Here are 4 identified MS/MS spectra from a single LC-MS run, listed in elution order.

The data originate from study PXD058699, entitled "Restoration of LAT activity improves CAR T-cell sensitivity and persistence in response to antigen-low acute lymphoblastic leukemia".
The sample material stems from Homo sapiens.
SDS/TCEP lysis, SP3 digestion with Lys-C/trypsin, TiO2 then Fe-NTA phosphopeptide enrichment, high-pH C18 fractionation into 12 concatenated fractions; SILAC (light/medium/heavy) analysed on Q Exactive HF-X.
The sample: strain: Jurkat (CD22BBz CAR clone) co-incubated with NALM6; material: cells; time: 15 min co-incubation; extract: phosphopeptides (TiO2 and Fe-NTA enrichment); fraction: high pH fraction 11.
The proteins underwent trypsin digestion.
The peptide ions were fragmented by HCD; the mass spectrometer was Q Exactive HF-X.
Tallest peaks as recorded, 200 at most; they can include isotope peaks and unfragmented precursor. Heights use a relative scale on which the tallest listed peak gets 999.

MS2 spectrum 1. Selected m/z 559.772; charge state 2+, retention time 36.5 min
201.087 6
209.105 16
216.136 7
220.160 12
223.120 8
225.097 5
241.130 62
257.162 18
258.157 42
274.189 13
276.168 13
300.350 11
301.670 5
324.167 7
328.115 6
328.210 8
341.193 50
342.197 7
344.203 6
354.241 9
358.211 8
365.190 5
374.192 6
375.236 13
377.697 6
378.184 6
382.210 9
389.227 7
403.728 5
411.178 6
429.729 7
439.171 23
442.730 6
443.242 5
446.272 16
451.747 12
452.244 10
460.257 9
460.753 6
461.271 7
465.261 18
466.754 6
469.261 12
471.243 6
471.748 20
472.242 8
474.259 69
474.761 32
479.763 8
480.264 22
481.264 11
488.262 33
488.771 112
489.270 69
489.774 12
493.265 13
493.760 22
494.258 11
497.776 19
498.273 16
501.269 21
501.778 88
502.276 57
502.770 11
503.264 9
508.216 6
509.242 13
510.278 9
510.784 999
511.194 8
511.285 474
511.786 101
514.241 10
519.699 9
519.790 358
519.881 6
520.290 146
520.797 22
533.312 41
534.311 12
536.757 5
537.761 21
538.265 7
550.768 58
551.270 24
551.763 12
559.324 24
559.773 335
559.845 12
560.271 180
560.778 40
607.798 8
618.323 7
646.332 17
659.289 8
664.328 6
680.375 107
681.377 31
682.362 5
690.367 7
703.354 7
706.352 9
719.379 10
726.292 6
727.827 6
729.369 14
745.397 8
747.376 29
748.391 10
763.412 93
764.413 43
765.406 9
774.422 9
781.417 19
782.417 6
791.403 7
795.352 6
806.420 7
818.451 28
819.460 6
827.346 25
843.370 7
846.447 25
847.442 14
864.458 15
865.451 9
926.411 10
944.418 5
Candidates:
* TRT(+79.97)FSATVR	95%
Modifications: phosphorylation on T3
Monoisotopic mass: 1117.5281 Da
Protein match: Calcium-regulated heat-stable protein 1 (CARHSP1, Q9Y2V2)
Organism: Homo sapiens
Measured neutral mass: 1117.529 Da
Ion assignments: [(510.78, "precursor-H3PO4^2"), (511.29, "precursor-H3PO4^2 iso1"), (559.77, "precursor^2"), (560.27, "precursor^2 iso1"), (680.38, "y6"), (511.79, "precursor-H3PO4^2 iso2"), (763.41, "y7-H3PO4"), (241.13, "b2-NH3"), (550.77, "precursor-H2O^2"), (341.19, "b3-H3PO4"), (764.41, "y7-H3PO4 iso1"), (258.16, "b2"), (533.31, "y5"), (560.78, "precursor^2 iso2"), (488.26, "b4-H3PO4"), (681.38, "y6 iso1"), (747.38, "b7-H3PO4"), (827.35, "b7-H2O"), (846.45, "b8-H3PO4"), (551.27, "precursor-H2O^2 iso1"), (439.17, "b3"), (257.16, "y2-NH3"), (646.33, "b6-H3PO4"), (446.27, "y4"), (375.24, "y3"), (274.19, "y2"), (534.31, "y5 iso1"), (926.41, "b8-H2O"), (460.26, "y8-H3PO4^2"), (382.21, "y7-H3PO4^2"), (358.21, "y3-NH3"), (342.20, "b3-H3PO4 iso1"), (843.37, "y7-H2O"), (374.19, "b7-H3PO4^2"), (411.18, "a3"), (726.29, "b6-H2O"), (944.42, "b8")]

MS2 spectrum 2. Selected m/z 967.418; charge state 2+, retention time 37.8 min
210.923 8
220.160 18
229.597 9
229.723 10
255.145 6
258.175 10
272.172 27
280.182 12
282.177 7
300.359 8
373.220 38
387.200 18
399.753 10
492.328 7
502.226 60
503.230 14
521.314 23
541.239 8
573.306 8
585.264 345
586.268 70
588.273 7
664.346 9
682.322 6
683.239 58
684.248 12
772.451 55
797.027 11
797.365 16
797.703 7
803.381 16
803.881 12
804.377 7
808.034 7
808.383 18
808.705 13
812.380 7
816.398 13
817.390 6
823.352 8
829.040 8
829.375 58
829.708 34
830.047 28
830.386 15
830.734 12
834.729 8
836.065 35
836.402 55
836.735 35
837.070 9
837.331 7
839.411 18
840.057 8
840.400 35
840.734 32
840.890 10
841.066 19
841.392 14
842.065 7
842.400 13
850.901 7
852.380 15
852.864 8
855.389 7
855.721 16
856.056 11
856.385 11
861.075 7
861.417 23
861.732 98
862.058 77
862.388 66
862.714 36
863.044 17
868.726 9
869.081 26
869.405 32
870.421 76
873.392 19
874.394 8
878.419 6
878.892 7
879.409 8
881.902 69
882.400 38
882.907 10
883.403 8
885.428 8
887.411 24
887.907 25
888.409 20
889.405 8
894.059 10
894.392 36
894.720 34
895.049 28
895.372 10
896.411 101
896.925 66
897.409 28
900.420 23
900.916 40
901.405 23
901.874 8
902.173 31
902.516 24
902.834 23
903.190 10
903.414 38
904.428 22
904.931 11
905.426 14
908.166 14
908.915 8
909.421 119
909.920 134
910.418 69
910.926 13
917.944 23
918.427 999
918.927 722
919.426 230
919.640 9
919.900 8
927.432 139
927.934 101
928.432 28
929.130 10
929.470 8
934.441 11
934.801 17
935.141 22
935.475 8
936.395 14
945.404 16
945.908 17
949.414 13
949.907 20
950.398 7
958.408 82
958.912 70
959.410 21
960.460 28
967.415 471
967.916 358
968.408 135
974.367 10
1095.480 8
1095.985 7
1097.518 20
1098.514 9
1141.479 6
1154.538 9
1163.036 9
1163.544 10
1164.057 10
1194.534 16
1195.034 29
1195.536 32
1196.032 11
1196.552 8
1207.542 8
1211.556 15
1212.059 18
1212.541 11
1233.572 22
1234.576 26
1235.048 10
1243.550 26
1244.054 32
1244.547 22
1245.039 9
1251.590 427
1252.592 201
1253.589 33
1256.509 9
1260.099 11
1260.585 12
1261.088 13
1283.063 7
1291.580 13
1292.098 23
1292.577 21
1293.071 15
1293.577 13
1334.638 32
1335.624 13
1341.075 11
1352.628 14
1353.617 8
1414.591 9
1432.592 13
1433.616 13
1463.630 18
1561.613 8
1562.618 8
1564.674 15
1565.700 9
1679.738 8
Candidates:
* TERDT(+79.97)PGHGSGWAETPR	99%
Modifications: phosphorylation on T5
Monoisotopic mass: 1932.8116 Da
Protein match: Splicing factor 3B subunit 1 (SF3B1, O75533)
Organism: Homo sapiens
Measured neutral mass: 1932.821 Da
Ion assignments: [(918.43, "precursor-H3PO4^2"), (918.93, "precursor-H3PO4^2 iso1"), (967.42, "precursor^2"), (1251.59, "y12"), (967.92, "precursor^2 iso1"), (585.26, "b5-H3PO4"), (919.43, "precursor-H3PO4^2 iso2"), (1252.59, "y12 iso1"), (958.41, "precursor-H2O^2"), (958.91, "precursor-H2O^2 iso1"), (586.27, "b5-H3PO4 iso1"), (502.23, "b4"), (683.24, "b5"), (373.22, "y3"), (1253.59, "y12 iso2"), (1334.64, "y13-H3PO4"), (960.46, "y9"), (272.17, "y2"), (1234.58, "y12-NH3"), (1233.57, "y12-H2O"), (959.41, "precursor-H2O^2 iso2"), (1097.52, "y10"), (1463.63, "b14-H3PO4"), (387.20, "b3"), (803.38, "y15-H3PO4^2"), (852.38, "y15^2"), (1564.67, "b15-H3PO4"), (503.23, "b4 iso1"), (816.40, "y7"), (684.25, "b5 iso1"), (803.88, "y15-H3PO4^2 iso1"), (974.37, "b8"), (1154.54, "y11"), (1098.51, "y10 iso1"), (1414.59, "y13-H2O"), (573.31, "y5"), (1561.61, "b14"), (1562.62, "b14 iso1"), (885.43, "y8-H2O"), (804.38, "y15-H3PO4^2 iso2"), (682.32, "b6-H3PO4"), (255.15, "y2-NH3")]

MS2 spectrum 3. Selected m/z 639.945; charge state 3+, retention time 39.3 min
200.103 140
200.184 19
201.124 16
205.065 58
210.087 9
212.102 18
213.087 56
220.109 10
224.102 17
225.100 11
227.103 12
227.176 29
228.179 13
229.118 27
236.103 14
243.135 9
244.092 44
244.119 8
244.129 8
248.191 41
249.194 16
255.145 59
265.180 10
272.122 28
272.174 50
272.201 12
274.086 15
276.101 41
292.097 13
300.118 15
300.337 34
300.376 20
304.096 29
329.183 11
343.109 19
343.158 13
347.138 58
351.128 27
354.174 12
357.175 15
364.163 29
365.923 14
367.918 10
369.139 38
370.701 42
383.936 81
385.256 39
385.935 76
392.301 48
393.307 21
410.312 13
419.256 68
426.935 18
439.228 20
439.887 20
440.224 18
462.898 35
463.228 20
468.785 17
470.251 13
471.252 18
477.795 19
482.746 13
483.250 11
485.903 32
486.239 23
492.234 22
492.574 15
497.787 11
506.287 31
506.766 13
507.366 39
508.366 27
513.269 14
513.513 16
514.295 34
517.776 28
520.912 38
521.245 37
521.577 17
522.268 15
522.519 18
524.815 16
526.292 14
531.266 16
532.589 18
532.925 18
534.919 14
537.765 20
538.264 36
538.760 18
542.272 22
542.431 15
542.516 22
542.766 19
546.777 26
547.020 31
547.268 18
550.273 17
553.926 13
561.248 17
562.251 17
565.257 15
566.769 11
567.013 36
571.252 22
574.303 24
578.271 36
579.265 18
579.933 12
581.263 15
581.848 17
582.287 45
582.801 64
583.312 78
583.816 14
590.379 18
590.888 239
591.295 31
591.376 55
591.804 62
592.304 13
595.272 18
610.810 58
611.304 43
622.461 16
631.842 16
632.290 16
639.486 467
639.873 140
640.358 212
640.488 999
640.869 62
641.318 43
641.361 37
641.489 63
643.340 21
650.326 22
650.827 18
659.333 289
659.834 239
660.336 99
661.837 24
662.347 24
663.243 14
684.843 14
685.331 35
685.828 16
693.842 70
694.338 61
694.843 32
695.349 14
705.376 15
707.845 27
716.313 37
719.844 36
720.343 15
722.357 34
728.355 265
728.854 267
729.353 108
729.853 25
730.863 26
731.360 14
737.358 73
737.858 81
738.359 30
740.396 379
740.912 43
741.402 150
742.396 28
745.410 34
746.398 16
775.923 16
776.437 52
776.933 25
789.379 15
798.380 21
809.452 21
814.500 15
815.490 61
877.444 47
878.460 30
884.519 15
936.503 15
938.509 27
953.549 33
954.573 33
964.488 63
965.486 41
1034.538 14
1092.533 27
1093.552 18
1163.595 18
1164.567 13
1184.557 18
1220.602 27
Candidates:
* AAGM(+15.99)SS(+79.97)PGAQSHPEELPR	98%
Modifications: oxidation on M4 and phosphorylation on S6
Monoisotopic mass: 1916.8088 Da
Protein match: Unconventional myosin-IXb (MYO9B, Q13459)
Organism: Homo sapiens
Measured neutral mass: 1916.813 Da
Ion assignments: [(740.40, "y6"), (659.33, "y12^2"), (659.83, "y12^2 iso1"), (741.40, "y6 iso1"), (200.10, "b3"), (660.34, "y12^2 iso2"), (737.86, "y14-H3PO4^2 iso1"), (737.36, "y14-H3PO4^2"), (693.84, "y13-H3PO4^2"), (964.49, "y8"), (694.34, "y13-H3PO4^2 iso1"), (255.15, "y2-NH3"), (347.14, "b4"), (610.81, "y11^2"), (272.17, "y2"), (877.44, "y7"), (582.29, "y10^2"), (370.70, "y6^2"), (276.10, "int AGM(+15.99)"), (965.49, "y8 iso1"), (385.26, "y3"), (578.27, "int PGAQSH"), (538.26, "y9-NH3^2"), (514.30, "y4"), (694.84, "y13-H3PO4^2 iso2"), (738.36, "y14-H3PO4^2 iso2"), (364.16, "int HPE"), (1092.53, "y9"), (1220.60, "y11"), (546.78, "y9^2"), (650.33, "y12-H2O^2"), (643.34, "y5"), (537.77, "y9-H2O^2"), (439.23, "y7^2"), (650.83, "y12-H2O^2 iso1"), (1163.60, "y10"), (274.09, "int GM(+15.99)S-H2O"), (695.35, "y13-H3PO4^2 iso3"), (292.10, "int GM(+15.99)S"), (482.75, "y8^2"), (354.17, "int PGAQ"), (483.25, "y8^2 iso1")]

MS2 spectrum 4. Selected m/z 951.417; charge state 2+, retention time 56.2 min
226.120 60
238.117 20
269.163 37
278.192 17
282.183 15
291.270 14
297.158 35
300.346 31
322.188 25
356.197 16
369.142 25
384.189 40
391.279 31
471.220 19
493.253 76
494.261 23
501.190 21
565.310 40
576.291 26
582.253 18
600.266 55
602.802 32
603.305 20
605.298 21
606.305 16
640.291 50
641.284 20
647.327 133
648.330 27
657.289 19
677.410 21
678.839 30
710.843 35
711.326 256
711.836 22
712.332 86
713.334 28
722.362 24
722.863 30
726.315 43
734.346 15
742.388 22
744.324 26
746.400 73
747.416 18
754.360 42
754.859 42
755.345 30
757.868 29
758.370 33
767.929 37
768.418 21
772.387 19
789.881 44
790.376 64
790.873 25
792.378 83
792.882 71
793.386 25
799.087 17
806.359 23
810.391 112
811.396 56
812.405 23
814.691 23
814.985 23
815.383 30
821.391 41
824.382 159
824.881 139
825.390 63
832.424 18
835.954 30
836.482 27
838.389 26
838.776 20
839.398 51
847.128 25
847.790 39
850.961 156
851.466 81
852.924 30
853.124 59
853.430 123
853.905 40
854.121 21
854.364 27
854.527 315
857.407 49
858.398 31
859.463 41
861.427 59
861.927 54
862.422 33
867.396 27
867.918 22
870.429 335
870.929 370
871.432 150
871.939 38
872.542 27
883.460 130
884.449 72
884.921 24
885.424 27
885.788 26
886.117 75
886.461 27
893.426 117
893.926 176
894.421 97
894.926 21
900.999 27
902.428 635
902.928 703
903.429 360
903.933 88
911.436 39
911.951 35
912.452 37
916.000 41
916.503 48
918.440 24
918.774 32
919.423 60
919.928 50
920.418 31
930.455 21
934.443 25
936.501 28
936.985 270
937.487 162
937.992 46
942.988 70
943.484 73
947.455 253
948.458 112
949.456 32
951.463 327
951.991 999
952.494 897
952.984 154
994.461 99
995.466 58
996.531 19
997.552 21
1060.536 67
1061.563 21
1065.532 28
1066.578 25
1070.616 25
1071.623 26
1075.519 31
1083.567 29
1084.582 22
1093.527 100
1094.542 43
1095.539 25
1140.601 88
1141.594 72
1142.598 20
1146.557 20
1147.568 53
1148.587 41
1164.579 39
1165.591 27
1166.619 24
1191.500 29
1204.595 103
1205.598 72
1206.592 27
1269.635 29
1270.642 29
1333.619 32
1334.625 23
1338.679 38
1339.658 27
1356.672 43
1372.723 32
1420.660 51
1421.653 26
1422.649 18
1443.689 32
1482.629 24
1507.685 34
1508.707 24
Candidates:
* VGS(+79.97)ASSEGSIHVAM(+15.99)GNFR	98%
Modifications: phosphorylation on S3 and oxidation on M14
Monoisotopic mass: 1900.8139 Da
Protein match: RAS protein activator like-3 (RASAL3, Q86YV0)
Organism: Homo sapiens
Measured neutral mass: 1900.819 Da
Ion assignments: [(902.93, "precursor-H3PO4^2 iso1"), (902.43, "precursor-H3PO4^2"), (903.43, "precursor-H3PO4^2 iso2"), (711.33, "y6"), (947.46, "y8"), (824.38, "y16-H3PO4^2"), (824.88, "y16-H3PO4^2 iso1"), (647.33, "y6-CH4SO"), (883.46, "y8-CH4SO"), (810.39, "y7"), (948.46, "y8 iso1"), (1204.60, "y11"), (1093.53, "b12-H3PO4"), (994.46, "b11-H3PO4"), (1140.60, "y11-CH4SO"), (903.93, "precursor-H3PO4^2 iso3"), (712.33, "y6 iso1"), (493.25, "y4"), (746.40, "y7-CH4SO"), (1141.59, "y11-CH4SO iso1"), (1205.60, "y11 iso1"), (1060.54, "y9"), (790.38, "y15^2 iso1"), (825.39, "y16-H3PO4^2 iso2"), (226.12, "b3-H3PO4"), (919.42, "precursor-CH4SO^2"), (995.47, "b11-H3PO4 iso1"), (811.40, "y7 iso1"), (600.27, "b7-H3PO4"), (1147.57, "y10"), (1420.66, "y13"), (640.29, "y5"), (919.93, "precursor-CH4SO^2 iso1"), (857.41, "b10-H3PO4"), (789.88, "y15^2"), (1356.67, "y13-CH4SO"), (754.36, "y14^2"), (754.86, "y14^2 iso1"), (384.19, "b5-H3PO4"), (1164.58, "b13-H3PO4"), (297.16, "b4-H3PO4"), (710.84, "y13^2"), (1507.69, "y14"), (758.37, "y15-CH4SO^2 iso1"), (1333.62, "y12"), (602.80, "y11^2"), (949.46, "y8 iso2"), (678.84, "y13-CH4SO^2"), (815.38, "b17-H3PO4^2"), (1270.64, "y12-CH4SO iso1"), (1269.64, "y12-CH4SO"), (1083.57, "y10-CH4SO"), (1191.50, "b12"), (757.87, "y15-CH4SO^2"), (713.33, "y6 iso2"), (648.33, "y6-CH4SO iso1"), (1165.59, "b13-H3PO4 iso1"), (1206.59, "y11 iso2"), (576.29, "y5-CH4SO"), (744.32, "b9-H3PO4"), (1421.65, "y13 iso1"), (322.19, "y2"), (790.87, "y15^2 iso2"), (812.41, "y7 iso2"), (1334.63, "y12 iso1"), (494.26, "y4 iso1"), (1142.60, "y11-CH4SO iso2"), (603.31, "y11^2 iso1"), (657.29, "b8-H3PO4"), (471.22, "b6-H3PO4"), (1422.65, "y13 iso2")]